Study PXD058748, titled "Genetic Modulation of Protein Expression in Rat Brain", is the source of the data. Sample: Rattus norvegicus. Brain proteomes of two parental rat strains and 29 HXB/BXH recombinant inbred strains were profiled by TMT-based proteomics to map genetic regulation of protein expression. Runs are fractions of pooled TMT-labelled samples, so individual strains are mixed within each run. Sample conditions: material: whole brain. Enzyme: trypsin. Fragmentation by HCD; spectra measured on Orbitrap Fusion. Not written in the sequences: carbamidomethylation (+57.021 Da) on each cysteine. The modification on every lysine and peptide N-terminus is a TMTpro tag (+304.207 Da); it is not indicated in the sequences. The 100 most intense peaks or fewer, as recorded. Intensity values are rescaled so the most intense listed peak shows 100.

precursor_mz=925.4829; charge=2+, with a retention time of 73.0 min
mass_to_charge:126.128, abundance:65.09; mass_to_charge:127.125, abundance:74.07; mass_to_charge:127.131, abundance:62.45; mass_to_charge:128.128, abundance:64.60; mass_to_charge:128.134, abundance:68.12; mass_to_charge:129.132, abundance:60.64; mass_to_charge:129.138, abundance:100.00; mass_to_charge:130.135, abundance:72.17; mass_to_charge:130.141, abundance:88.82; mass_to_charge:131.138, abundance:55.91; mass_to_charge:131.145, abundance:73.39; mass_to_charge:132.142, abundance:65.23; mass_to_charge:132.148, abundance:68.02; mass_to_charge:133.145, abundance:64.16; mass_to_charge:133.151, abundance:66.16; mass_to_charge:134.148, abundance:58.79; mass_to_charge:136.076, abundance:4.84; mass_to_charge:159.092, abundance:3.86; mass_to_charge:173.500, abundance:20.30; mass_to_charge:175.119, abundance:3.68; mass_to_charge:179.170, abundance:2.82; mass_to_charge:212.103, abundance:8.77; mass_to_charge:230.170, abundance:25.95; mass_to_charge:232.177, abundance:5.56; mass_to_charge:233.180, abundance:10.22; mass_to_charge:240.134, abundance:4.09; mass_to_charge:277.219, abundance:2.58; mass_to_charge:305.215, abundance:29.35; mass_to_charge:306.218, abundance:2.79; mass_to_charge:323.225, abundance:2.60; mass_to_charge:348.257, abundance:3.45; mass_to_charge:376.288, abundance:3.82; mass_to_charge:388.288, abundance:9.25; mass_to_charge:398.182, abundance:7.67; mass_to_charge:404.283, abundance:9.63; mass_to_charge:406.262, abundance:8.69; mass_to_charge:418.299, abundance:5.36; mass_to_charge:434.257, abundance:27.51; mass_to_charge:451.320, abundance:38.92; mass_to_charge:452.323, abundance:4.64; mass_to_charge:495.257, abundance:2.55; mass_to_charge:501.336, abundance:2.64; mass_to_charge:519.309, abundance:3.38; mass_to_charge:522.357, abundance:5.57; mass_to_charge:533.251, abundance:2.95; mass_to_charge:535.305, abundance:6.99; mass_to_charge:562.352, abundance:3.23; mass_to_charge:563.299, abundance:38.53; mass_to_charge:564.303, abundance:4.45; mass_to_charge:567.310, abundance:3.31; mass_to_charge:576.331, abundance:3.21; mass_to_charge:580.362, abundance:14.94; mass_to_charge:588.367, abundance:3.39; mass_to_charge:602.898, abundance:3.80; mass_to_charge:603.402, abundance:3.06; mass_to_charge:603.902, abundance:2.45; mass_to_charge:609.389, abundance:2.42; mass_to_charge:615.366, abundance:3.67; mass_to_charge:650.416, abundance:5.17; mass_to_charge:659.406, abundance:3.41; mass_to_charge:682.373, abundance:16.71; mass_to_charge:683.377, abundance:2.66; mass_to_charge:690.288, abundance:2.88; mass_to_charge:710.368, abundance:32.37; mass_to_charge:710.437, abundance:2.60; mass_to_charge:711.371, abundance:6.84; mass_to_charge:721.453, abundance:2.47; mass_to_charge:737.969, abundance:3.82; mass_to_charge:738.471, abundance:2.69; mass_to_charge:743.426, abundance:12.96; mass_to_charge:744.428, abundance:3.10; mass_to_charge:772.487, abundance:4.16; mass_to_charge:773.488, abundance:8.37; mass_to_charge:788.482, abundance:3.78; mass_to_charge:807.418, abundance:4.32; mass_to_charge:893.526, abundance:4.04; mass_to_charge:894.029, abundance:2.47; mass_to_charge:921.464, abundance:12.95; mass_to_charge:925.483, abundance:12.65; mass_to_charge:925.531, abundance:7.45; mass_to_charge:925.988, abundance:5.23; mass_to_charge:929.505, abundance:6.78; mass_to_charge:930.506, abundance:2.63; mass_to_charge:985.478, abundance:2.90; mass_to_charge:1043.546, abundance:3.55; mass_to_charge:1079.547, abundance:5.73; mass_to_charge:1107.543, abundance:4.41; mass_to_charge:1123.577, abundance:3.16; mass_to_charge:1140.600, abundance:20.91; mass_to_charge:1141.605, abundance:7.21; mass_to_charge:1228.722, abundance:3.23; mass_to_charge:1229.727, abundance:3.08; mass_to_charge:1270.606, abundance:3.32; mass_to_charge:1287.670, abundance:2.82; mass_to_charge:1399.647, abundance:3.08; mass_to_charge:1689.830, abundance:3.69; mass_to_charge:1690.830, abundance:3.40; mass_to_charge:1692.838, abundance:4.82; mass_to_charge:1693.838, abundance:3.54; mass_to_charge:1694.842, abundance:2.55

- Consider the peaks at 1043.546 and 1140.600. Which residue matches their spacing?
  Measured gap 97.054 versus residue mass 97.053: a match to proline (P).

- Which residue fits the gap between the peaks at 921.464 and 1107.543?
  Subtraction gives 186.079, which matches the residue mass of tryptophan (W) (186.079).

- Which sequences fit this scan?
  EEFPNWYEK
Match probability: 0.99

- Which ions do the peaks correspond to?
  451.32 y1; 580.36 y2; 743.43 y3; 929.51 y4; 1043.55 y5; 1140.60 y6; 1287.67 y7; 434.26 b1; 563.30 b2; 710.37 b3; 807.42 b4; 921.46 b5; 1107.54 b6; 1270.61 b7; 1399.65 b8; 562.35 y2-18; 1123.58 y6-17; 406.26 a1; 535.31 a2; 682.37 a3; 1079.55 a6; 925.48 parent^2; 212.10 internal PN; 398.18 internal PNW; 690.29 internal PNWYE; 136.08 immonium Y; 159.09 immonium W; 305.22 intact tag; 126.13 reporter ion; 127.13 reporter ion; 127.13 reporter ion; 128.13 reporter ion; 128.13 reporter ion; 129.13 reporter ion; 129.14 reporter ion; 130.14 reporter ion; 130.14 reporter ion; 131.14 reporter ion; 131.15 reporter ion; 132.14 reporter ion; 132.15 reporter ion; 133.15 reporter ion; 133.15 reporter ion; 134.15 reporter ion; 306.22 intact tag 13C; 452.32 y1 13C; 564.30 b2 13C; 683.38 a3 13C; 711.37 b3 13C; 744.43 y3 13C; 925.99 parent^2 13C; 930.51 y4 13C; 1141.61 y6 13C

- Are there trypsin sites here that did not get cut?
  None present.

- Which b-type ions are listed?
  b1, b2, b3, b4, b5, b6, b7 and b8.

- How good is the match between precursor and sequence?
  The theoretical value, m/z 925.4844, yields a relative error of -1.7 ppm.